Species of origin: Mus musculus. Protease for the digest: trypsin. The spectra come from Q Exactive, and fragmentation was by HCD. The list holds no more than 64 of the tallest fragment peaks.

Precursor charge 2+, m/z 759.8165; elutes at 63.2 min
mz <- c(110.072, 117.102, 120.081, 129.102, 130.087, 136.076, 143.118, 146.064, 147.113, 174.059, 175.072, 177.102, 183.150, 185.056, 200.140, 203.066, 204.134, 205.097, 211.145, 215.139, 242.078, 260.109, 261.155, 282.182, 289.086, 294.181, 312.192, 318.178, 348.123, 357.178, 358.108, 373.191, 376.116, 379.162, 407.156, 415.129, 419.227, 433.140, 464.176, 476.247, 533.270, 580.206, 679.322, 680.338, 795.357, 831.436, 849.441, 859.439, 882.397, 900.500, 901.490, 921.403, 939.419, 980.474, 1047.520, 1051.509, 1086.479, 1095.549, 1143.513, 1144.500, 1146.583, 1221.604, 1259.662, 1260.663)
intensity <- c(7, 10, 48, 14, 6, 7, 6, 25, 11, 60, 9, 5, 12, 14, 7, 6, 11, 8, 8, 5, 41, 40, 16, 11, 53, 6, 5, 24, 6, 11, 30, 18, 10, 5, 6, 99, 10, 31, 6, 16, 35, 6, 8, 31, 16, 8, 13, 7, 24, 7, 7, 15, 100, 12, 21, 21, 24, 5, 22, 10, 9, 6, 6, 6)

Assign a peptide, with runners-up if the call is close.
1. [Acetyl]-MDSGFGSDFGGTGGGK [99%]

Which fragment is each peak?
120.081 Imm-F | 129.102 y1-18 | 130.087 y1-17 | 146.064 a1 | 147.113 y1 | 174.059 b1 | 175.072 internal DS-28 | 177.102 internal GF-28 | 185.056 internal DS-18 | 203.066 internal DS | 204.134 y2 | 205.097 internal GF | 261.155 y3 | 289.086 b2 | 318.178 y4 | 348.123 a3 | 358.108 b3-18 | 376.116 b3 | 407.156 internal DSGF | 415.129 b4-18 | 419.227 y5 | 433.140 b4 | 476.247 y6 | 533.270 y7 | 580.206 b5 | 680.338 y8 | 795.357 y9 | 882.397 y10 | 921.403 y11-18 | 939.419 y11 | 1086.479 y12 | 1143.513 y13

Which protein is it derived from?
Mitochondrial import inner membrane translocase subunit Tim13 (Timm13, P62075), residues 1 to 16.